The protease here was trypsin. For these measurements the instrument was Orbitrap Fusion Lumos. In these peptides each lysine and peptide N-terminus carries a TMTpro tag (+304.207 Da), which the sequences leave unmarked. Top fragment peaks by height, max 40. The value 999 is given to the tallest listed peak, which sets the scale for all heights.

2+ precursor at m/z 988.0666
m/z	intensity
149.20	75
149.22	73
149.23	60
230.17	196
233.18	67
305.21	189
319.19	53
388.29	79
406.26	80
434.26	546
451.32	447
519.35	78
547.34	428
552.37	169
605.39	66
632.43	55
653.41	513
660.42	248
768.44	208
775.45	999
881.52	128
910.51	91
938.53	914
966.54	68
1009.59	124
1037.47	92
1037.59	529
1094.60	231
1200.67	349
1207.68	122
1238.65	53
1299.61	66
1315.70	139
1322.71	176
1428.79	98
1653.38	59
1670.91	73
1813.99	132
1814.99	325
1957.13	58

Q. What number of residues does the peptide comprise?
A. 12 residues.

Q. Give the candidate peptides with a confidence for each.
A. ELLDYVGLDTTK
Match probability: 99%

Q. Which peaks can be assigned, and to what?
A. 305.21 whole tag | 406.26 a(1) | 434.26 b(1) | 451.32 y(1) | 519.35 a(2) | 547.34 b(2) | 552.37 y(2) | 632.43 a(3) | 653.41 y(3) | 660.42 b(3) | 768.44 y(4) | 775.45 b(4) | 881.52 y(5) | 1009.59 a(6) | 1037.59 b(6) | 1094.60 b(7) | 1200.67 y(8) | 1207.68 b(8) | 1315.70 y(9) | 1322.71 b(9) | 1428.79 y(10)

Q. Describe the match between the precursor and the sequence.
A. Expected m/z 988.0658; deviation +0.8 ppm.

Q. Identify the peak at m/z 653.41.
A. Peak m/z 653.41 -> y(3): the last 3 residues (TTK), charge 1+.